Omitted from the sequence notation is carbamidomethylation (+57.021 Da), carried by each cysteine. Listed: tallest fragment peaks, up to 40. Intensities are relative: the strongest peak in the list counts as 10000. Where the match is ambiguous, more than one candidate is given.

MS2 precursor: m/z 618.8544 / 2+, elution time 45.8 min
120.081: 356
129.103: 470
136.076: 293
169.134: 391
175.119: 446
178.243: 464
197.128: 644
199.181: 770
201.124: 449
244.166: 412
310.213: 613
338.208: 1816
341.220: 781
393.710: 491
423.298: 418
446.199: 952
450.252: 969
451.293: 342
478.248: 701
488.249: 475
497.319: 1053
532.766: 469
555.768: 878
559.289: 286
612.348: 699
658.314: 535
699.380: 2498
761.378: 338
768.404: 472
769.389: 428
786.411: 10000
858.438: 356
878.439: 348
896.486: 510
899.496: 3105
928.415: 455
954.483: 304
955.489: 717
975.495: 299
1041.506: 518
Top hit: (pyro)-QIIISSDRPPK
Certainty: firm, 99%
Modified residues: cyclisation to pyroglutamate on the N-terminus; Chemical formula: C55H93N15O17; Calculated monoisotopic mass: 1235.6874 Da; Precursor mass error: +5.5 ppm; Share of listed intensity explained: 74%; Cleavages seen: 7 of 10; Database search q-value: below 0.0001; Measured neutral mass: 1235.694 Da; Stretches of unproven order: Q1-I3, P10-K11
Fragment ions: {"y(1)-H2O": 129.103, "a(2)": 197.128, "internal IS": 201.124, "y(2)": 244.166, "a(3)": 310.213, "b(3)": 338.208, "y(3)": 341.220, "y(7)^2": 393.710, "a(4)": 423.298, "internal SSDR": 446.199, "y(8)^2": 450.252, "b(4)": 451.293, "y(4)": 497.319, "y(5)": 612.348, "y(6)": 699.380, "y(7)-H2O": 768.404, "y(7)-NH3": 769.389, "y(7)": 786.411, "b(8)": 896.486, "y(8)": 899.496}

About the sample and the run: Organism: Moorella thermoacetica ATCC 39073. Proteomics of the Moorella thermoacetica-CdS photosynthetic biohybrid system, aiming to clarify electron transport, CO2 fixation and energy production. The digestion used trypsin. Tandem mass spectra were obtained on Orbitrap Fusion Lumos by means of HCD fragmentation.